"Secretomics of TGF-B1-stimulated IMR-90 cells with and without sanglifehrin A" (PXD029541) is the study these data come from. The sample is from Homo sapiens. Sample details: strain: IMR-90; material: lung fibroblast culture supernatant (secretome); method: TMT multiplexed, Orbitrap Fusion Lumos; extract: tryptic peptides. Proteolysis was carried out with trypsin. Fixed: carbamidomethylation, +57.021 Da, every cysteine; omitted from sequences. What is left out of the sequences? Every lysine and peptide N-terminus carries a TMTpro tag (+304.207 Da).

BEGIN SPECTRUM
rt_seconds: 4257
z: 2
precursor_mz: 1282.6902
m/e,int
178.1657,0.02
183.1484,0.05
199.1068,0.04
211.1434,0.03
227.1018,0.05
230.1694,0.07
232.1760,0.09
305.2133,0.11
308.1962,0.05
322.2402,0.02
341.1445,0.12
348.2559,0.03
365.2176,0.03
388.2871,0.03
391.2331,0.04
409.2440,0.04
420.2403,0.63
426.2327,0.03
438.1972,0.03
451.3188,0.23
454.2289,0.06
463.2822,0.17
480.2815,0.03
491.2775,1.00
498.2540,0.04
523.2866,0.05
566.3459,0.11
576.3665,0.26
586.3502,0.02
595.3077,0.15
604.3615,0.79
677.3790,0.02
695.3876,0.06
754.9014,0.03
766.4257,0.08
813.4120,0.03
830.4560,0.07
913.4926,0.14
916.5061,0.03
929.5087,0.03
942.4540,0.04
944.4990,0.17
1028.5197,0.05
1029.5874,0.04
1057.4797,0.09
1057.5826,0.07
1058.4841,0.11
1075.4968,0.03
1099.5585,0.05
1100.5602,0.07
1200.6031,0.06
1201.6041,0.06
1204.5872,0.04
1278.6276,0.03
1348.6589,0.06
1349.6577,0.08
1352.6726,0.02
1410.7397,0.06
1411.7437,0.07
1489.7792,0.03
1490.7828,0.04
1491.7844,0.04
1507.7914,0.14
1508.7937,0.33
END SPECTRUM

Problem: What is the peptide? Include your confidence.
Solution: DAIPENLPPLTADFAEDK (prob. 0.99)

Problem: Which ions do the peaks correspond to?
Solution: 451.3188 is y1+; 566.3459 is y2+; 695.3876 is y3+; 766.4257 is y4+; 913.4926 is y5+; 1028.5197 is y6+; 1099.5585 is y7+; 1200.6031 is y8+; 1410.7397 is y10+; 1507.7914 is y11+; 420.2403 is b1+; 491.2775 is b2+; 604.3615 is b3+; 830.4560 is b5+; 944.4990 is b6+; 1057.5826 is b7+; 677.3790 is y3-H2O+; 1489.7792 is y11-H2O+; 586.3502 is b3-H2O+; 463.2822 is a2+; 576.3665 is a3+; 916.5061 is a6+; 1029.5874 is a7+; 183.1484 is internal IP-CO; 199.1068 is internal PE-CO; 211.1434 is internal IP; 227.1018 is internal PE; 308.1962 is internal LPP; 341.1445 is internal PEN; 409.2440 is internal PPLT; 454.2289 is internal IPEN; 480.2815 is internal PPLTA; 498.2540 is internal PLTAD; 595.3077 is internal PPLTAD; 305.2133 is whole tag; 1100.5602 is y7+ isotope; 1201.6041 is y8+ isotope; 1411.7437 is y10+ isotope; 1490.7828 is y11-H2O+ isotope; 1491.7844 is y11-H2O+ 2nd isotope

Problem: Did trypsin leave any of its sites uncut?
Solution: No, none.

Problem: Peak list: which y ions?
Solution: y1, y2, y3, y4, y5, y6, y7, y8, y10 and y11.

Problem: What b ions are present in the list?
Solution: b1, b2, b3, b5, b6 and b7.